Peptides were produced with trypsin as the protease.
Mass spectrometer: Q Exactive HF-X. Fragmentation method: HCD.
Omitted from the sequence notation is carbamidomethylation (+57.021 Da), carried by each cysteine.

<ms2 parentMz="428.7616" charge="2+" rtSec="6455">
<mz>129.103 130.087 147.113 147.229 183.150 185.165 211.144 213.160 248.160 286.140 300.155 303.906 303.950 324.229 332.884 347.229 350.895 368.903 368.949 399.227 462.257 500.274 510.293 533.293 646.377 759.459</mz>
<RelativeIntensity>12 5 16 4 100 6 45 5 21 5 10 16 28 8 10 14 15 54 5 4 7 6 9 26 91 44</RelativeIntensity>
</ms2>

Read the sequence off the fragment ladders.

At charge 2+, a precursor m/z of 428.7616 gives a neutral mass of 855.509 Da.

From a start of water plus a proton (19.018), the y ions read from the C-terminal end:
y1 147.113: +128.095 = K
y2 248.160: +101.047 = T
y3 347.229: +99.069 = V
y4 462.257: +115.028 = D
y5 533.293: +71.036 = A
y6 646.377: +113.084 = L/I
y7 759.459: +113.082 = L/I
How far from the last y ion to MH+? 97.06 = P

b series, N-terminal residue first, counted from a proton (1.007):
b2 211.144: +210.137 = perhaps L/I + P (order unknown)
b3 324.229: +113.085 = L/I
b ion 510.293: +186.064 = perhaps W, or A + D, or E + G (order unknown)
From the last b ion to the whole peptide (MH+, less water): 328.21 = unidentified residues

It matches PLLADVTK, which is 855.507 Da by calculation. Note that the steps do not separate L from I.

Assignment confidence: 0.99
Annotated peaks: 183.150: a(2), 646.377: y(6), 211.144: b(2), 759.459: y(7), 533.293: y(5), 248.160: y(2), 147.113: y(1), 347.229: y(3), 129.103: y(1)-H2O, 300.155: internal LAD, 510.293: b(5), 324.229: b(3), 462.257: y(4), 130.087: y(1)-NH3, 286.140: internal ADV, 399.227: internal LADV